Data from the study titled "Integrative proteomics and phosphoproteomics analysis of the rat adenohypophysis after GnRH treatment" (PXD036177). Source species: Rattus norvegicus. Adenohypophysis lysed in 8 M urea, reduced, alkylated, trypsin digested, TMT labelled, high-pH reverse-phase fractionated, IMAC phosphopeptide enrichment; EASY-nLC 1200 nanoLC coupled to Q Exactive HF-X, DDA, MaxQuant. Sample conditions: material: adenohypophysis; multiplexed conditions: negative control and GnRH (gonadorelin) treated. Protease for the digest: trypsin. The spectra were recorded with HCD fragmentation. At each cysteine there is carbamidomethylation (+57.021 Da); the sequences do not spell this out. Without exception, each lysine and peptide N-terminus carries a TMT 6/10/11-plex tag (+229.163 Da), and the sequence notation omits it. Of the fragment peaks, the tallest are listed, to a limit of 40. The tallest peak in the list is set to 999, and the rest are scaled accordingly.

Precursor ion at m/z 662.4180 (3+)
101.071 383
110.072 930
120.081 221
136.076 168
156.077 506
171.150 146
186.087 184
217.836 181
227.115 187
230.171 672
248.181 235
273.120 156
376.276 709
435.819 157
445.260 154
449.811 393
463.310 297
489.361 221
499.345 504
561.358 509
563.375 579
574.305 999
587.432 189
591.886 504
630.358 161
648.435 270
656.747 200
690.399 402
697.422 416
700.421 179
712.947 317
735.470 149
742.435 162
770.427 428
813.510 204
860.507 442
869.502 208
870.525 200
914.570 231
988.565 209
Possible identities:
* KPTLVQGLEGQK (prob. 99%)
Calculated monoisotopic mass: 1984.2289 Da
Error: +1.6 ppm
Share of listed intensity explained: 45%
From protein: E3 ubiquitin-protein ligase HERC2 (Herc2, A0A0G2JUC9)
Residues: 3300-3311
Taxon: Rattus norvegicus
Peaks accounted for: 101.071 = imm. Q, 230.171 = cleaved tag, 376.276 = y1, 449.811 = b4++, 499.345 = b5++, 561.358 = y3, 563.375 = b6++, 587.432 = b1, 591.886 = b7++, 656.747 = precursor-NH3+++, 690.399 = y4, 712.947 = b9++, 860.507 = y6, 988.565 = y7